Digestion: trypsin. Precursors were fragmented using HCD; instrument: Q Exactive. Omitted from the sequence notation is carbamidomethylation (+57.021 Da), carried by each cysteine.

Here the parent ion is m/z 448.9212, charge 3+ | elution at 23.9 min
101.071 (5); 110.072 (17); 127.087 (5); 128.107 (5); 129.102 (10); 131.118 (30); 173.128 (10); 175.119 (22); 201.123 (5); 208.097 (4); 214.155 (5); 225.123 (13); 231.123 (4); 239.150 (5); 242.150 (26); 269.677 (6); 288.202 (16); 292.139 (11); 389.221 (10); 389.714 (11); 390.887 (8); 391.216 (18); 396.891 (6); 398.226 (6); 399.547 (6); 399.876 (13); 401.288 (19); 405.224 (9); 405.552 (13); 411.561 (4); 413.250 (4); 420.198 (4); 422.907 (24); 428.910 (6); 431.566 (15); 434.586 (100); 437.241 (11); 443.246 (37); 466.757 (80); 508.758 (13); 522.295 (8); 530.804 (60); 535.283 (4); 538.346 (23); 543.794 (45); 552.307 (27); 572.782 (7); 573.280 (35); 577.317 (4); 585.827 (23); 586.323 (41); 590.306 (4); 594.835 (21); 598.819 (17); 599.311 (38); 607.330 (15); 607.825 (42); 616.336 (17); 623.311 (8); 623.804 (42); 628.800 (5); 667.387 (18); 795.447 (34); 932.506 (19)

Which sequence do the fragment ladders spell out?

Precursor: m/z 448.9212; charge: 3+; neutral mass: 1343.742 Da.

Here is the y series, read from the C-terminus and starting from water plus a proton (19.018):
y1 175.119: +156.101 = R
y2 288.202: +113.083 = L/I
y3 401.288: +113.086 = L/I
y4 538.346: +137.058 = H
y5 667.387: +129.041 = E
y6 795.447: +128.060 = Q
y7 932.506: +137.059 = H
MH+ - last y ion: 412.24 = a stretch that the mass alone does not identify

Reading the b ions from the N-terminus, with a proton (1.007) as the start:
b2 242.150: +241.143 = perhaps L/I + Q (order unknown)
b3 413.250: +171.100 = K(+43.01)

Reading, N- to C-terminus: <gap 241.143>K(+43.01)HQEHLLR (unresolved stretches are given as masses). Each L may be isoleucine.

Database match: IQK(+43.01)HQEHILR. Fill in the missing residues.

- IQ: calculated 241.143, observed 241.143
Peptide mass: 1343.742 Da (calculated).

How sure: 90%
Peak assignments:
mz,ion
175.119,y1 +R
288.202,y2 +L
401.288,y3 +I
538.346,y4 +H
269.677,y4(2+)
667.387,y5 +E
795.447,y6 +Q
398.226,y6(2+)
932.506,y7 +H
466.757,y7(2+)
552.307,y8(2+) +K(+43.01)
616.336,y9(2+) +Q
242.150,b2 +IQ
413.250,b3 +K(+43.01)
585.827,b9(2+)
389.221,y6-H2O(2+)
389.714,y6-NH3(2+)
543.794,y8-NH3(2+)
607.330,y9-H2O(2+)
607.825,y9-NH3(2+)
225.123,b2-NH3
214.155,a2
443.246,precursor-NH3(3+)
101.071,imm(Q)
110.072,imm(H)